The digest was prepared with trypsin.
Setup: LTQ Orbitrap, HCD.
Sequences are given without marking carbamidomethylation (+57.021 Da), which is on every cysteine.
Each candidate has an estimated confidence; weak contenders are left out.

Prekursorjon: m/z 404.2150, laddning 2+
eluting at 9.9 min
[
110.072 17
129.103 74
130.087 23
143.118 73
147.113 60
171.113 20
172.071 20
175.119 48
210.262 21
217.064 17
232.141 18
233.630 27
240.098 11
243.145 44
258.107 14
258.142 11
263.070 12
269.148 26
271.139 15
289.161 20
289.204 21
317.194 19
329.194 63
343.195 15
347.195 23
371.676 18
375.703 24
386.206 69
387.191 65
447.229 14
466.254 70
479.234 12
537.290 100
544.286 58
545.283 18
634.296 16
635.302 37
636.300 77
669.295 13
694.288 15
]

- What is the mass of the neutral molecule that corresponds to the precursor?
  Result 806.415 Da; calc: (m/z − 1.00728) × 2.

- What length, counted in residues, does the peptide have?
  It contains 9 residues.

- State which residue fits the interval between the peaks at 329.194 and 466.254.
  With a residue mass of 137.059, histidine (H) matches the gap of 137.060.

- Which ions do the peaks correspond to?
  y1 +R 175.119; y3 +GP 329.194; y4 +H 466.254; y4^2 233.630; y5 +A 537.290; y5^2 269.148; y7^2 +GV 347.195; y8^2 +G 375.703; b3 +GGG 172.071; b4 +V 271.139; b6 +AH 479.234; a4 243.145; imm H 110.072

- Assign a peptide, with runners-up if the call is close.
  1. GGGVAHGPR	0.99